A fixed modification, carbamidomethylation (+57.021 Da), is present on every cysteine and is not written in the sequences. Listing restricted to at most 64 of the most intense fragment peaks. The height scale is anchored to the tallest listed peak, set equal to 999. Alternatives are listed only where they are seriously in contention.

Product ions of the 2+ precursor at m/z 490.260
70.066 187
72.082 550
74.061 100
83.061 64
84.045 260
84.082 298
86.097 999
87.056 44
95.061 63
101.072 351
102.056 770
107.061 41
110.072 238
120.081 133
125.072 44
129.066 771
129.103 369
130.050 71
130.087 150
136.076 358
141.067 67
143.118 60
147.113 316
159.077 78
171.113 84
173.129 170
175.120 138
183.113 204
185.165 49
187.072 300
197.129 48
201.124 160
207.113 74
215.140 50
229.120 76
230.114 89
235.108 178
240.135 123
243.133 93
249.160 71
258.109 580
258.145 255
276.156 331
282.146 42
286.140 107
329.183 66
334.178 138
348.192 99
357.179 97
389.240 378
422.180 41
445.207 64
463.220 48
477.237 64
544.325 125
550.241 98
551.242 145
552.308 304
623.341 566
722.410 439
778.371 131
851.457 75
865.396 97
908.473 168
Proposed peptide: AGQ[Deamidated]VAYLEK - 0.99
Explained intensity: 80%; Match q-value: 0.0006; Observed mass: 978.505 Da; Residues whose order the peaks leave open: none
Explained peaks:
70.066 187 unassigned
72.082 550 Imm-V
74.061 100 unassigned
83.061 64 unassigned
84.045 260 Imm-E-H2O
84.082 298 Imm-K-NH3
86.097 999 Imm-L/I
87.056 44 unassigned
95.061 63 unassigned
101.072 351 a2
102.056 770 Imm-E
107.061 41 unassigned
110.072 238 unassigned
120.081 133 unassigned
125.072 44 unassigned
129.066 771 b2
129.103 369 y1-H2O
130.050 71 unassigned
130.087 150 y1-NH3
136.076 358 Imm-Y
141.067 67 unassigned
143.118 60 internal VA-CO
147.113 316 y1
159.077 78 internal GQ[Deamidated]-CO
171.113 84 internal VA
173.129 170 unassigned
175.120 138 unassigned
183.113 204 unassigned
185.165 49 unassigned
187.072 300 internal GQ[Deamidated]
197.129 48 unassigned
201.124 160 internal Q[Deamidated]V-CO
207.113 74 internal AY-CO
215.140 50 internal LE-CO
229.120 76 internal Q[Deamidated]V
230.114 89 a3
235.108 178 internal AY
240.135 123 unassigned
243.133 93 internal LE
249.160 71 unassigned
258.109 580 b3
258.145 255 y2-H2O
276.156 331 y2
282.146 42 unassigned
286.140 107 internal GQ[Deamidated]V
329.183 66 a4
334.178 138 internal VAY
348.192 99 internal AYL
357.179 97 b4
389.240 378 y3
422.180 41 unassigned
445.207 64 unassigned
463.220 48 internal Q[Deamidated]VAY
477.237 64 internal AYLE
544.325 125 unassigned
550.241 98 unassigned
551.242 145 unassigned
552.308 304 y4
623.341 566 y5
722.410 439 y6
778.371 131 unassigned
851.457 75 y7
865.396 97 unassigned
908.473 168 y8

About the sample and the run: Species listed for the study: Homo sapiens and Mus musculus. Conditions of this sample: material: cortex; genotype: wild type; treatment: immunoprecipitation with anti-CUL3; time: adult; extract: immunoprecipitate. Digest: trypsin. Instrument: Q Exactive; fragmentation: HCD.